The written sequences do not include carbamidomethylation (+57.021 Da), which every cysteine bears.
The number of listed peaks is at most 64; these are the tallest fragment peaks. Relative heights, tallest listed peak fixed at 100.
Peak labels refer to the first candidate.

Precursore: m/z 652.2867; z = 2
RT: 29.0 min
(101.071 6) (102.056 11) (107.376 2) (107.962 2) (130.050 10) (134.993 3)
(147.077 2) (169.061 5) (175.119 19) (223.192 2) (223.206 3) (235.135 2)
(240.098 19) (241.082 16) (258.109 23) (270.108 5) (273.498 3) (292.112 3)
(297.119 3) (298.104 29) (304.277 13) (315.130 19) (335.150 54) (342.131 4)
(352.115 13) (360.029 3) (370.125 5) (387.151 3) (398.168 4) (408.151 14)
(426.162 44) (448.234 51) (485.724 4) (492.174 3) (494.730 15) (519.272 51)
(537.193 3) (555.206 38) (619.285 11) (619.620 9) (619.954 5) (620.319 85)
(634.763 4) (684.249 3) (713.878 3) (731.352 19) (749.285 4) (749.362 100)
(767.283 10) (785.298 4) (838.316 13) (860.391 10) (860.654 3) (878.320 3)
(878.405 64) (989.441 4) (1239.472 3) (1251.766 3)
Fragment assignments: 101.07 Imm-Q, 102.06 Imm-E, 169.06 b2, 175.12 y1, 240.10 internal EQ-H2O, 258.11 internal EQ, 270.11 a3, 297.12 internal GEQ-H2O, 298.10 b3, 315.13 internal GEQ, 335.15 y2, 387.15 internal EQE, 398.17 a4, 408.15 b4-H2O, 426.16 b4, 448.23 y3, 494.73 y8-H2O(2+), 519.27 y4, 537.19 b5-H2O, 555.21 b5, 620.32 y5, 684.25 b6, 731.35 y6-H2O, 749.36 y6, 767.28 b7-H2O, 785.30 b7, 838.32 b8-H2O, 860.39 y7-H2O, 878.41 y7, 989.44 y8-NH3
Best match: [Gln->pyro-Glu]-QGEQEETALCR
Match probability: 99%
Modifications: cyclisation to pyroglutamate on the N-terminus
Formula: C51H82N16O22S
Theoretical neutral mass: 1302.5510 Da
Source protein: Zinc finger and SCAN domain-containing protein 25 (ZSCAN25, Q6NSZ9)
Organism: Homo sapiens
Measured neutral mass: 1302.559 Da

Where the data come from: The sample comes from Homo sapiens. Sample conditions: strain: U2OS; material: cells; method: Q Exactive HF; fraction: F0. Digestion: trypsin. Fragmentation was carried out by HCD.